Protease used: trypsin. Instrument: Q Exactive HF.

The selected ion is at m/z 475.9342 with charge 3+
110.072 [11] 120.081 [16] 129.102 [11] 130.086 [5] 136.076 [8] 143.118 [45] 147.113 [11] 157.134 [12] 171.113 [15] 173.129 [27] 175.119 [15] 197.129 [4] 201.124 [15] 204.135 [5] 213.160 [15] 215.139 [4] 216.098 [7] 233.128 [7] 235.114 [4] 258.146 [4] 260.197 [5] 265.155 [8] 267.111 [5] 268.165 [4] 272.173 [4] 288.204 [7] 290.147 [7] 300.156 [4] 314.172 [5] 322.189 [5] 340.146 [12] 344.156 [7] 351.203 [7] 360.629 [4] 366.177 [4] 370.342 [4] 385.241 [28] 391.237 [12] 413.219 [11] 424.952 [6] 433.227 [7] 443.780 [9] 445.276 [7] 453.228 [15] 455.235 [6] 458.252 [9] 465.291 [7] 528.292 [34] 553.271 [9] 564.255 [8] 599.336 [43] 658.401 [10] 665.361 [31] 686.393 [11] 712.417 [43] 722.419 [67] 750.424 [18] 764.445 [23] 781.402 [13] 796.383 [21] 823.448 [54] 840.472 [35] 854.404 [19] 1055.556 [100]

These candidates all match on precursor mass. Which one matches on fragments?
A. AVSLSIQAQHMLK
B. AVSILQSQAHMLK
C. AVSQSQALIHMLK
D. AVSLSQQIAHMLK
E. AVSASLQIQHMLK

Chosen: D (AVSLSQQIAHMLK). Matched b and y ion counts: 8 for A, 8 for B, 6 for C, 11 for D and 6 for E.

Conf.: very strong
Annotated peaks: immonium H 110.07; y1-H2O 129.10; y1-NH3 130.09; a2 143.12; y1 147.11; b2 171.11; internal SL-CO 173.13; internal SL 201.12; internal SQ 216.10; b3 258.15; y2 260.20; internal IAH 322.19; internal AHM 340.15; internal SQQ 344.16; y3 391.24; internal IAHM 453.23; b5 458.25; y4 528.29; y5 599.34; y6 712.42; y7-NH3 823.45; y7 840.47; y9 1055.56